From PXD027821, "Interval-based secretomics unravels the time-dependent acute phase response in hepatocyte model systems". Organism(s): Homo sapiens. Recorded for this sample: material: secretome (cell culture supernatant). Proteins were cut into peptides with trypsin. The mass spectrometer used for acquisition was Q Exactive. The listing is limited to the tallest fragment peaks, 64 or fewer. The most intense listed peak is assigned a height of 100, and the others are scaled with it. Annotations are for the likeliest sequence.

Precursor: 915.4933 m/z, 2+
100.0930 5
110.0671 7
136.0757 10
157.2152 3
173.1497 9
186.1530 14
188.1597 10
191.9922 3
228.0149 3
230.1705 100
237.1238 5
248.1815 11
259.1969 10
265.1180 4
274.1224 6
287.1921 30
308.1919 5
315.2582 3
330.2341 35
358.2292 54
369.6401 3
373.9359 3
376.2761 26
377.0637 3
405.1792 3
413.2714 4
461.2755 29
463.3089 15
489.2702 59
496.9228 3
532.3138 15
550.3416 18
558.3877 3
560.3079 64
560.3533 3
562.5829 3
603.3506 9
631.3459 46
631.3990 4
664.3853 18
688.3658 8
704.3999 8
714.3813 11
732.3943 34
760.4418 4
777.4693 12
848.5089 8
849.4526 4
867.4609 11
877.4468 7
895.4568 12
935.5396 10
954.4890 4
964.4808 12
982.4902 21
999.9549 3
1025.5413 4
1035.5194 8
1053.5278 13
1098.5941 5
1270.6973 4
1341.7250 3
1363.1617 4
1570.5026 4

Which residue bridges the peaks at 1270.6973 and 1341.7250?
It works out to 71.0277, which fits alanine (A) (residue mass 71.0371).

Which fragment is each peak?
136.0757 (imm(Y)); 230.1705 (intact tag); 237.1238 (int TY-CO); 259.1969 (a1); 265.1180 (int TY); 274.1224 (int AMA); 287.1921 (b1); 330.2341 (a2); 358.2292 (b2); 376.2761 (y1); 461.2755 (a3); 463.3089 (y2); 489.2702 (b3); 532.3138 (a4); 550.3416 (y3); 560.3079 (b4); 603.3506 (a5); 631.3459 (b5); 664.3853 (y4); 704.3999 (a6); 714.3813 (b6-H2O); 732.3943 (b6); 760.4418 (y5-NH3); 777.4693 (y5); 848.5089 (y6); 867.4609 (a7); 877.4468 (b7-H2O); 895.4568 (b7); 935.5396 (y7); 954.4890 (a8); 964.4808 (b8-H2O); 982.4902 (b8); 1035.5194 (b9-H2O); 1053.5278 (b9); 1098.5941 (y8); 1270.6973 (y10); 1341.7250 (y11)

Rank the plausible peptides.
* (+229.16)-GAMAATYSALNSSK(+229.16), probability 0.99

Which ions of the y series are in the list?
y1, y2, y3, y4, y5, y6, y7, y8, y10 and y11.

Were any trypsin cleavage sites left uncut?
Missed sites: 0.

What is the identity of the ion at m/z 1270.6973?
m/z 1270.6973 is due to y10, that is, the last 10 residues (ATYSALNSSK), charge 1+.

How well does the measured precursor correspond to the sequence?
With a calculated m/z of 915.4952, the error comes to -2.1 ppm.